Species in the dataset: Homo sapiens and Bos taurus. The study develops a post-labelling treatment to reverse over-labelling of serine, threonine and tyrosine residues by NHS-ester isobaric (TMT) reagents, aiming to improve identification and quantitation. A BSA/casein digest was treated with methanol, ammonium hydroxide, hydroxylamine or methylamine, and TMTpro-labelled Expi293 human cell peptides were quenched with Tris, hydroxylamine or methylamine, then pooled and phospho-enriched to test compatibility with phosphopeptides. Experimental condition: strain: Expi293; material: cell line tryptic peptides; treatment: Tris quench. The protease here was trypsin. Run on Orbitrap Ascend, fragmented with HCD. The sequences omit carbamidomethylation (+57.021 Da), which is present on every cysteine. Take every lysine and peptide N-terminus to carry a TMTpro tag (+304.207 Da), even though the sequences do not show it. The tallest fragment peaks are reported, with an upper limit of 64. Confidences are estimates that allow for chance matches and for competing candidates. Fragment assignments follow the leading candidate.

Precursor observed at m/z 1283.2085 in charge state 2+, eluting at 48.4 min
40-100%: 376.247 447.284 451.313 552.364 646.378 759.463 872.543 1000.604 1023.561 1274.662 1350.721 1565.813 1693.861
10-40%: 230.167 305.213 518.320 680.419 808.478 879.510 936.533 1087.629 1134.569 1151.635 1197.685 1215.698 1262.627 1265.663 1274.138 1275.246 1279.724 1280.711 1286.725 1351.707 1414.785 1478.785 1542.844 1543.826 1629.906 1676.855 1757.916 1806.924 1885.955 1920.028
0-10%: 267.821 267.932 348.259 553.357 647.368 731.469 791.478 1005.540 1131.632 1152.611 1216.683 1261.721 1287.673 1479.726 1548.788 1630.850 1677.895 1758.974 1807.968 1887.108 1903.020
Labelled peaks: 451.313: y1+ | 552.364: y2+ | 680.419: y3+ | 808.478: y4+ | 879.510: y5+ | 936.533: y6+ | 1023.561: y7+ | 1151.635: y8+ | 1350.721: y10+ | 1478.785: y11+ | 1565.813: y12+ | 1693.861: y13+ | 1806.924: y14+ | 1920.028: y15+ | 376.247: b1+ | 447.284: b2+ | 518.320: b3+ | 646.378: b4+ | 759.463: b5+ | 872.543: b6+ | 1000.604: b7+ | 1087.629: b8+ | 1215.698: b9+ | 1286.725: b10+ | 1414.785: b11+ | 1542.844: b12+ | 1757.916: b15+ | 1005.540: y7-H2O+ | 1548.788: y12-NH3+ | 1676.855: y13-NH3+ | 1903.020: y15-NH3+ | 1197.685: b9-H2O+ | 348.259: a1+ | 731.469: a5+ | 305.213: cleaved tag
Candidate: AAAQLLQSQAQQSGAQQTK (secure, 99%)
Modifications: only the fixed ones; Elemental formula: C96[13C]14H187N29[15N]4O36; Share of listed intensity explained: 73%; Cleavages seen: 18 of 18; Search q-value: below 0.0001